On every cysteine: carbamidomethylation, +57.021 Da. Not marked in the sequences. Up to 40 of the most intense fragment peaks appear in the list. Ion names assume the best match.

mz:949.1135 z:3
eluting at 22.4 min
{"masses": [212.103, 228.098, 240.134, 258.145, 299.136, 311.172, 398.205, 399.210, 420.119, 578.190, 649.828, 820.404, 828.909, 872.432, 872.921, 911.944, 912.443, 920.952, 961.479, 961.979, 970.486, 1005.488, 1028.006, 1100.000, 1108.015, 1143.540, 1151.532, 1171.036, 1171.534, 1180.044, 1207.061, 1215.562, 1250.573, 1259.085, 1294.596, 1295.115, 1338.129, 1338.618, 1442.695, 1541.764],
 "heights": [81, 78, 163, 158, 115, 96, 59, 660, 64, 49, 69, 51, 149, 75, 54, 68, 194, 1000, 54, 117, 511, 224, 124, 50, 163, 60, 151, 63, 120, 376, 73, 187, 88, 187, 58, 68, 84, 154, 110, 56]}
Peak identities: 920.952 is y16++, 399.210 is y3, 970.486 is y17++, 1180.044 is y21++, 1005.488 is y9, 912.443 is y16-NH3++, 1259.085 is y23++, 1215.562 is y22++, 240.134 is b3-H2O, 1108.015 is y19++, 258.145 is b3, 1151.532 is y20++, 828.909 is y14++, 1028.006 is y18++, 1171.534 is y21-NH3++, 961.979 is y17-NH3++, 311.172 is b4-H2O, 1250.573 is y23-NH3++, 872.432 is y15++, 649.828 is y11++, 911.944 is y16-H2O++, 420.119 is internal GSCD, 1171.036 is y21-H2O++, 398.205 is b5-H2O, 1294.596 is y24++, 961.479 is y17-H2O++, 820.404 is y14-NH3++
Interpretation: VASASAGSCDVPSPFNHRPGSHLDSHR, very high, 99%
Modified residues: only the fixed ones; Chemical formula: C118H181N41O40S; Mass error: +2.7 ppm; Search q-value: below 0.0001; Protein: Drebrin (DBN1, Q16643); Position in protein: 300-326; Protein's organism: Homo sapiens; Precursor neutral mass: 2844.319 Da; Order not fixed by the main ion series: V1-S3, P14-N16, H17-R18, P19-D24, S25-R27

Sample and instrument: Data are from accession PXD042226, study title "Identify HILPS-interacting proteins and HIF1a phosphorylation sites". Biological source: Homo sapiens. The sample: material: in vitro kinase reaction (recombinant GST-HIF1a); treatment: kinase: PLK1 T210D (active). Peptides were produced with trypsin as the protease. The fragmentation method was HCD, and the measurements were made on Q Exactive.